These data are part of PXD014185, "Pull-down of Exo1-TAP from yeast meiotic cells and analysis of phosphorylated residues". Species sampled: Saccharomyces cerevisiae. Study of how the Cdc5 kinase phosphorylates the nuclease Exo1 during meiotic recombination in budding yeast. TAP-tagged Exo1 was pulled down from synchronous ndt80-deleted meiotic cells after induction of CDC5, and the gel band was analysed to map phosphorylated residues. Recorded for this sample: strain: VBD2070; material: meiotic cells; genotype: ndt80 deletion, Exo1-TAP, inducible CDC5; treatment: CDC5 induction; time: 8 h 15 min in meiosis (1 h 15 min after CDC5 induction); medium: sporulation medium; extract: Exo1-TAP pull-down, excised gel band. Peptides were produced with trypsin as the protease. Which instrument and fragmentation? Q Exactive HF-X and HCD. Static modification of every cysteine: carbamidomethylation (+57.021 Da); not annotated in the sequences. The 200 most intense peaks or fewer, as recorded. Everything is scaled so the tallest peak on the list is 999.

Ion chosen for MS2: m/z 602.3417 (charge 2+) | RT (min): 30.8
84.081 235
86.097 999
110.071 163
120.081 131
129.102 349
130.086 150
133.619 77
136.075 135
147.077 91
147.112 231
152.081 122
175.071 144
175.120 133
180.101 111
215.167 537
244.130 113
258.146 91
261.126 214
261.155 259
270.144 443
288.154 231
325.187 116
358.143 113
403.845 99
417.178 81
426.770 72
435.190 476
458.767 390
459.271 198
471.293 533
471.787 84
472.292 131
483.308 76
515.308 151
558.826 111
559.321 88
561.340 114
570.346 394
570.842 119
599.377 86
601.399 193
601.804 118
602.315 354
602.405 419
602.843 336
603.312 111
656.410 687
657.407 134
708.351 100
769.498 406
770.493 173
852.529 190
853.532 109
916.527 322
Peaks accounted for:
mz,ion
147.112,y1 +K
261.155,y2 +N
471.293,y4 +PL
656.410,y6 +GK
769.498,y7 +I
916.527,y8 +M[Oxidation]
458.767,y8++
515.308,y9++ +I
558.826,y10++ +S
175.071,b2 +SS
288.154,b3 +I
435.190,b4 +M[Oxidation]
129.102,y1-H2O
130.086,y1-NH3
244.130,y2-NH3
852.529,y8-CH4SO
426.770,y8-CH4SO++
483.308,y9-CH4SO++
270.144,b3-H2O
417.178,b4-H2O
147.077,a2
570.346,precursor-CH4SO++
261.126,int(IM[Oxidation])
325.187,int(PLN)
84.081,immonium K-NH3
86.097,immonium L/I
459.271,y8++ M+1
472.292,y4 M+1
570.842,precursor-CH4SO++ M+1
853.532,y8-CH4SO M+1
Putative IDs:
  SSIM[Oxidation]IGKPLNK (near certain, 99%)
Modifications: oxidation on M4 | Mass error: -0.4 ppm | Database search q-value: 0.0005 | Protein: DNA mismatch repair protein PMS1 (PMS1, P14242) | Residues: 819-829